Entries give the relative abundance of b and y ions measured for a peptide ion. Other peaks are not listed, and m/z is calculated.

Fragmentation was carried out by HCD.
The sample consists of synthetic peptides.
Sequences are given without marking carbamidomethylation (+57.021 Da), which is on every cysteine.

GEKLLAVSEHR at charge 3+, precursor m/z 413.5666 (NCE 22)
- 156.593 : 6 = y2++
- 175.119 : 6 = y1+
- 187.071 : 7 = b2+
- 221.114 : 2 = y3++
- 264.630 : 40 = y4++
- 306.689 : 6 = b6++
- 312.178 : 22 = y2+
- 314.164 : 26 = y5++
- 315.166 : 3 = b3+
- 349.683 : 11 = y6++
- 356.224 : 4 = b7++
- 399.740 : 3 = b8++
- 406.225 : 11 = y7++
- 428.250 : 9 = b4+
- 441.220 : 20 = y3+
- 462.767 : 14 = y8++
- 526.814 : 25 = y9++
- 528.253 : 100 = y4+
- 532.790 : 2 = b10++
- 541.334 : 12 = b5+
- 612.372 : 60 = b6+
- 627.321 : 14 = y5+
- 698.358 : 7 = y6+
- 711.440 : 9 = b7+
- 811.442 : 1 = y7+

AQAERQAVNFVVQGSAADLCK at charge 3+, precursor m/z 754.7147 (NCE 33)
- 147.113 : 11 = y1+
- 200.103 : 9 = b2+
- 307.143 : 17 = y2+
- 420.228 : 9 = y3+
- 484.749 : 15 = b9++
- 535.254 : 8 = y4+
- 556.284 : 4 = b5+
- 558.283 : 22 = b10++
- 606.292 : 14 = y5+
- 677.329 : 8 = y6+
- 754.382 : 100 = y14++
- 755.379 : 6 = b7+
- 764.361 : 8 = y7+
- 821.382 : 33 = y8+
- 854.448 : 13 = b8+
- 949.441 : 9 = y9+
- 968.491 : 28 = b9+
- 1048.509 : 23 = y10+
- 1058.516 : 5 = b20++
- 1115.559 : 16 = b10+
- 1147.578 : 8 = y11+
- 1214.628 : 11 = b11+
- 1313.696 : 9 = b12+

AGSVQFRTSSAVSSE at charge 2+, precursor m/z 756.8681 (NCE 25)
- 129.066 : 2 = b2+
- 148.060 : 43 = y1+
- 216.098 : 8 = b3+
- 235.092 : 65 = y2+
- 315.166 : 10 = b4+
- 322.124 : 82 = y3+
- 421.193 : 19 = y4+
- 443.225 : 8 = b5+
- 492.230 : 6 = y5+
- 511.257 : 10 = b10++
- 546.775 : 39 = b11++
- 579.262 : 5 = y6+
- 590.293 : 8 = b6+
- 596.309 : 34 = b12++
- 599.789 : 1 = y11++
- 639.826 : 30 = b13++
- 649.323 : 2 = y12++
- 666.294 : 3 = y7+
- 683.341 : 8 = b14++
- 692.839 : 2 = y13++
- 721.350 : 2 = y14++
- 746.394 : 11 = b7+
- 767.342 : 3 = y8+
- 847.442 : 6 = b8+
- 923.443 : 11 = y9+
- 934.474 : 12 = b9+
- 1021.506 : 14 = b10+
- 1070.511 : 17 = y10+
- 1092.543 : 50 = b11+
- 1191.612 : 100 = b12+
- 1198.570 : 17 = y11+
- 1278.644 : 25 = b13+
- 1365.676 : 2 = b14+

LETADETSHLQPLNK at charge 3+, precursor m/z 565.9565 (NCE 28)
- 147.113 : 6 = y1+
- 243.134 : 42 = b2+
- 261.156 : 12 = y2+
- 344.182 : 3 = b3+
- 374.240 : 1 = y3+
- 425.251 : 3 = y7++
- 468.767 : 1 = y8++
- 471.293 : 36 = y4+
- 519.291 : 5 = y9++
- 583.812 : 7 = y10++
- 599.351 : 4 = y5+
- 641.325 : 21 = y11++
- 676.844 : 22 = y12++
- 712.435 : 6 = y6+
- 718.357 : 6 = b13++
- 727.368 : 100 = y13++
- 791.889 : 25 = y14++
- 849.494 : 4 = y7+
- 936.526 : 4 = y8+
- 984.427 : 7 = b9+
- 1037.574 : 4 = y9+
- 1166.616 : 1 = y10+
- 1281.643 : 1 = y11+

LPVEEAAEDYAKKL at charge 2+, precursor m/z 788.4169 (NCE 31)
- 211.144 : 47 = b2+
- 260.197 : 60 = y2+
- 310.213 : 18 = b3+
- 388.292 : 22 = y3+
- 439.255 : 24 = b4+
- 459.329 : 9 = y4+
- 568.298 : 18 = b5+
- 569.293 : 7 = y10++
- 622.392 : 16 = y5+
- 633.814 : 7 = y11++
- 639.335 : 16 = b6+
- 683.348 : 11 = y12++
- 710.372 : 9 = b7+
- 722.870 : 29 = b13++
- 731.875 : 100 = y13++
- 737.419 : 11 = y6+
- 839.415 : 4 = b8+
- 866.462 : 9 = y7+
- 937.499 : 18 = y8+
- 954.441 : 16 = b9+
- 1008.536 : 22 = y9+
- 1117.505 : 7 = b10+
- 1137.579 : 22 = y10+
- 1188.542 : 7 = b11+
- 1266.621 : 33 = y11+
- 1316.637 : 4 = b12+
- 1365.690 : 24 = y12+

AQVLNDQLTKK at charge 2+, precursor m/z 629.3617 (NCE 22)
- 200.103 : 100 = b2+
- 299.171 : 100 = b3+
- 529.814 : 50 = y9++
- 846.468 : 50 = y7+
- 959.552 : 100 = y8+
- 1058.620 : 100 = y9+

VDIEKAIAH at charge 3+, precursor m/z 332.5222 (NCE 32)
- 156.077 : 100 = y1+
- 215.103 : 10 = b2+
- 227.114 : 43 = y2+
- 270.169 : 6 = y5++
- 293.166 : 2 = b5++
- 328.187 : 2 = b3+
- 334.690 : 4 = y6++
- 340.198 : 11 = y3+
- 411.235 : 28 = y4+
- 539.330 : 12 = y5+
- 656.361 : 1 = b6+
- 668.373 : 5 = y6+

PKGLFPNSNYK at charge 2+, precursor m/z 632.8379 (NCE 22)
- 147.113 : 11 = y1+
- 226.155 : 65 = b2+
- 283.176 : 7 = b3+
- 310.176 : 5 = y2+
- 396.261 : 29 = b4+
- 511.251 : 3 = y4+
- 543.329 : 49 = b5+
- 559.785 : 4 = b10++
- 584.311 : 53 = y10++
- 722.347 : 73 = y6+
- 869.415 : 45 = y7+
- 955.500 : 5 = b9+
- 982.499 : 9 = y8+
- 1039.521 : 100 = y9+

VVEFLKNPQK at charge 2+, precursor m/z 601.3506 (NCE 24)
- 147.113 : 100 = y1+
- 199.144 : 54 = b2+
- 275.171 : 12 = y2+
- 328.187 : 21 = b3+
- 372.224 : 12 = y3+
- 437.761 : 12 = y7++
- 486.267 : 38 = y4+
- 502.282 : 83 = y8++
- 551.816 : 46 = y9++
- 614.362 : 33 = y5+
- 727.446 : 29 = y6+
- 830.477 : 17 = b7+
- 874.515 : 50 = y7+
- 1003.557 : 88 = y8+

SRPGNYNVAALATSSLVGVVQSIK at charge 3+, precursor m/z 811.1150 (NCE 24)
- 147.113 : 11 = y1+
- 260.197 : 3 = y2+
- 347.229 : 14 = y3+
- 444.720 : 6 = b8++
- 475.287 : 17 = y4+
- 480.238 : 19 = b9++
- 515.757 : 45 = b10++
- 572.299 : 45 = b11++
- 574.356 : 23 = y5+
- 607.817 : 43 = b12++
- 658.341 : 38 = b13++
- 673.424 : 16 = y6+
- 730.446 : 100 = y7+
- 745.373 : 10 = b15++
- 801.915 : 12 = b16++
- 829.514 : 85 = y8+
- 851.450 : 18 = b17++
- 879.960 : 12 = b18++
- 888.432 : 6 = b8+
- 929.495 : 7 = b19++
- 942.598 : 24 = y9+
- 959.469 : 8 = b9+
- 979.029 : 8 = b20++
- 1029.630 : 32 = y10+
- 1030.506 : 28 = b10+
- 1043.058 : 5 = b21++
- 1116.662 : 25 = y11+
- 1143.591 : 16 = b11+
- 1214.628 : 13 = b12+
- 1217.710 : 29 = y12+
- 1288.747 : 15 = y13+
- 1315.675 : 6 = b13+

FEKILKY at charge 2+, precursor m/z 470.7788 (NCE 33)
- 182.081 : 100 = y1+
- 277.118 : 38 = b2+
- 310.176 : 70 = y2+
- 332.723 : 10 = y5++
- 380.242 : 6 = b6++
- 405.213 : 23 = b3+
- 423.260 : 31 = y3+
- 518.297 : 75 = b4+
- 536.344 : 20 = y4+
- 631.381 : 38 = b5+
- 664.439 : 63 = y5+
- 793.482 : 30 = y6+

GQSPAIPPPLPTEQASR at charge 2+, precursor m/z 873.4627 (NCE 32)
- 186.087 : 2 = b2+
- 273.119 : 3 = b3+
- 441.209 : 5 = b5+
- 461.247 : 1 = y4+
- 499.767 : 2 = y9++
- 548.293 : 16 = y10++
- 554.293 : 16 = b6+
- 596.820 : 43 = y11++
- 788.390 : 6 = y7+
- 998.527 : 7 = y9+
- 1095.579 : 8 = y10+
- 1192.632 : 100 = y11+
- 1305.716 : 1 = y12+